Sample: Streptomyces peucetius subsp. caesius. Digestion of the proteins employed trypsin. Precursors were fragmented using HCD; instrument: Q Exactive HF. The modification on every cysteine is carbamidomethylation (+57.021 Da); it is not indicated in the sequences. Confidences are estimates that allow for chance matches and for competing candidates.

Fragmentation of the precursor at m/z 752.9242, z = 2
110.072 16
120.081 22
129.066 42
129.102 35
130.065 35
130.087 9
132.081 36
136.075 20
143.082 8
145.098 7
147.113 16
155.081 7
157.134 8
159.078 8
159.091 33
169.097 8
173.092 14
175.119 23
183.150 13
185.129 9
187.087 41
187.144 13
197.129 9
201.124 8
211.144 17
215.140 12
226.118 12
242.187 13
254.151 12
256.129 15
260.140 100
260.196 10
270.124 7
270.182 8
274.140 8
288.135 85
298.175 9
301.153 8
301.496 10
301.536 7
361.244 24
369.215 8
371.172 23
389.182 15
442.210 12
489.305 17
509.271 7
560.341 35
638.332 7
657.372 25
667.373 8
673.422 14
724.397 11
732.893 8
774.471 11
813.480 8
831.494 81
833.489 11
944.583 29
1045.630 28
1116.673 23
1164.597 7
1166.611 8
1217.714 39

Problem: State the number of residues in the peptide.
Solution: Residue count: 14.

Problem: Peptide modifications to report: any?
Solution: No, none to report.

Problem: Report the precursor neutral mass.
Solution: Take the m/z, subtract 1.00728, multiply what remains by 2, and you get 1503.834 Da.

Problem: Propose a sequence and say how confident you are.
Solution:
- TWTATLGTIAQTLK: 99%

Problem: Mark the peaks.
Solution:
y1-H2O: 129.10
y1-NH3: 130.09
internal TA-CO: 145.10
y1: 147.11
internal TA-H2O: 155.08
internal IA-CO: 157.13
internal GT: 159.08
imm. W: 159.09
internal TA: 173.09
internal IA: 185.13
internal TL-CO: 187.14
internal TL-H2O: 197.13
internal TL: 215.14
y2-H2O: 242.19
internal TAT-H2O: 256.13
a2: 260.14
y2: 260.20
b2-H2O: 270.12
internal TAT: 274.14
b2: 288.14
internal AQT: 301.15
y3: 361.24
b3-H2O: 371.17
b3: 389.18
b4-H2O: 442.21
y4: 489.31
y5: 560.34
y6: 673.42
y7: 774.47
y8-H2O: 813.48
y8: 831.49
y9: 944.58
y10: 1045.63
y11: 1116.67
y12: 1217.71